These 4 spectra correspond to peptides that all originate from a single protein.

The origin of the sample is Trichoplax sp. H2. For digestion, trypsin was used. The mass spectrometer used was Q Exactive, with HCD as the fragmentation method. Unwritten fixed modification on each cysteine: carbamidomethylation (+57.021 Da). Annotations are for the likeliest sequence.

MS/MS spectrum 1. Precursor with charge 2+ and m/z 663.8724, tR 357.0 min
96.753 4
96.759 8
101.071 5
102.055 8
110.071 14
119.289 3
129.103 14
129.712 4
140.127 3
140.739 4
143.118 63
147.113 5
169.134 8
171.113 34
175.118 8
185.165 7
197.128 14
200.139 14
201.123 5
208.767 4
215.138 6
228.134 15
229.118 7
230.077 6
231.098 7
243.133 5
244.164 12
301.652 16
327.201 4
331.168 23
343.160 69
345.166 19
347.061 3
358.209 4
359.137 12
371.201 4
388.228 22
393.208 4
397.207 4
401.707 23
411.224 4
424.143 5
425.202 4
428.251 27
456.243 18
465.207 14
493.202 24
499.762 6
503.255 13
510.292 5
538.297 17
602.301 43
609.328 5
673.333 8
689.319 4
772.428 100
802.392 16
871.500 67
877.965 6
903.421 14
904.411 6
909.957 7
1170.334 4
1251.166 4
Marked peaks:
772.428: y7
343.160: b3
871.500: y8
428.251: a4
388.228: y3
456.243: b4
503.255: y4
175.118: y1
229.118: b2
201.123: a2
327.201: int(NLV)
371.201: y3-NH3
358.209: y6++
Hits: {"LDNLVGIVDVNR": 0.99}

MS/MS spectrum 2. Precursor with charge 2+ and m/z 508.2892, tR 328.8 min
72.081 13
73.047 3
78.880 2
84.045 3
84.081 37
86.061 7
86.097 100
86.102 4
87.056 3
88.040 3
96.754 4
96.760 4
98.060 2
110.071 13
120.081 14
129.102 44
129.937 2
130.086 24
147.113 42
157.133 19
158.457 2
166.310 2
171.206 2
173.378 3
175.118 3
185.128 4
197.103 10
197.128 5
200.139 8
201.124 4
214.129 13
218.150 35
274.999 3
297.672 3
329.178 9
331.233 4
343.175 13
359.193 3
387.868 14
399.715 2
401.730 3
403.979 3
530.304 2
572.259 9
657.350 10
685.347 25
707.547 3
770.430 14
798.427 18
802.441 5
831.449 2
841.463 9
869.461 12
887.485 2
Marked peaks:
86.097: immonium L/I
129.102: y1-H2O
147.113: y1
84.081: immonium K-NH3
218.150: y2
685.347: b6
130.086: y1-NH3
157.133: int(IA-CO)
798.427: b7
770.430: a7
343.175: b6++
214.129: b2
869.461: b8
197.103: b2-NH3
657.350: a6
572.259: b5
200.139: y2-H2O
802.441: y7
185.128: int(IA)
201.124: y2-NH3
331.233: y3
401.730: y7++
399.715: b7++
Hits: {"GRPTCLIAK": 0.98}

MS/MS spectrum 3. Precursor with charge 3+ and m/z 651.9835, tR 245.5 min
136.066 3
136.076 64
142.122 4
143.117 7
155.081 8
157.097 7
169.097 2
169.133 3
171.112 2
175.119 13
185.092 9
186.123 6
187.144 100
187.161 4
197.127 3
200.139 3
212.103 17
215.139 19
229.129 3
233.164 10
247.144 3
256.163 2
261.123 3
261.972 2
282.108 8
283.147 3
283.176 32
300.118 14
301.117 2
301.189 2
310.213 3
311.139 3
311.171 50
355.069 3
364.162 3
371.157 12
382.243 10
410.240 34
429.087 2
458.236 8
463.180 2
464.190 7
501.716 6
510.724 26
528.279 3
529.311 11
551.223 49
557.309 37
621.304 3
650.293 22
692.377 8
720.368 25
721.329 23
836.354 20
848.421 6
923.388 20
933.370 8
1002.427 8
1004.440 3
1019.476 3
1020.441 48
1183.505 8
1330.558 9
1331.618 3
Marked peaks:
187.144: a2
136.076: immonium Y
311.171: int(PGGV)
551.223: y4
1020.441: y9
557.309: int(PGGVVF)
410.240: int(PGGVV)
510.724: y9++
721.329: y6
650.293: y5
923.388: y8
836.354: y7
215.139: b2
212.103: int(PGG)
300.118: int(PSD)
175.119: y1
371.157: int(PSDA)
185.092: int(PS)
282.108: int(PSD-H2O)
1183.505: y10
1002.427: y9-H2O
155.081: int(PG)
464.190: y3
157.097: int(GV)
143.117: int(AV-CO)
501.716: y9-H2O++
247.144: int(VF)
197.127: b2-H2O
311.139: int(FY)
261.123: int(YP)
171.112: int(AV)
256.163: int(GVV)
463.180: int(YPSD)
Hits: {"TIPGGVVFYPSDAVSCER": 0.99}

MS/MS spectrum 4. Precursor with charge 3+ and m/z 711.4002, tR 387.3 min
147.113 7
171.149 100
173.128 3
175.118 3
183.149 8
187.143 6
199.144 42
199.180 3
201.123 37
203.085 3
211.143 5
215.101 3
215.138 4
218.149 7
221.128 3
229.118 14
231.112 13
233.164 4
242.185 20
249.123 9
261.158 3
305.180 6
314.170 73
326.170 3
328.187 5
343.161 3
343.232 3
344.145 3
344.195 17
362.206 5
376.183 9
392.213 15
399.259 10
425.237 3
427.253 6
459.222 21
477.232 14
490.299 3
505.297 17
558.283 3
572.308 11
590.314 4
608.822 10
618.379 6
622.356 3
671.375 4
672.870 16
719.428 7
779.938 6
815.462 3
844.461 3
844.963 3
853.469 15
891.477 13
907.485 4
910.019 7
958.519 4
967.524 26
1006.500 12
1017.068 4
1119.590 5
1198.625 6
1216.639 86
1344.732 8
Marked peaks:
171.149: a2
1216.639: y12
314.170: b3
199.144: b2
201.123: y2-NH3
967.524: y18++
242.185: int(LK)
344.195: int(IFT-H2O)
505.297: y5
672.870: y13++
392.213: y4
853.469: y16++
229.118: int(DI)
477.232: int(DIFT)
891.477: y9
231.112: int(FT-H2O)
1006.500: y10
399.259: a4
608.822: y12++
376.183: int(DIF)
249.123: int(FT)
1344.732: y13
183.149: int(PI-CO)
147.113: y1
719.428: y7
910.019: y17++
218.149: y2
305.180: y3
187.143: int(TL-CO)
1198.625: y12-H2O
618.379: y6
779.938: y15++
427.253: b4
362.206: int(IFT)
1119.590: y11
211.143: int(PI)
328.187: int(VDI)
1017.068: y19++
215.138: int(TL)
958.519: y18-H2O++
233.164: int(IF-CO)
221.128: int(FT-CO)
343.232: int(TLK)
261.158: int(IF)
844.963: y16-NH3++
490.299: int(FTLK)
215.101: int(VD)
326.170: int(PID)
844.461: y16-H2O++
Hits: {"VVDIFTLKPIDGDTILSSAK": 0.99}

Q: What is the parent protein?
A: Transketolase (TRIADDRAFT_37809, B3S0U4, Trichoplax adhaerens).

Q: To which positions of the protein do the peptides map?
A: LDNLVGIVDVNR (176-187), GRPTCLIAK (237-245), TIPGGVVFYPSDAVSCER (442-459), VVDIFTLKPIDGDTILSSAK (534-553).

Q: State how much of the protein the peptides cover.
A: Together they cover 59 out of 624 residues (9%).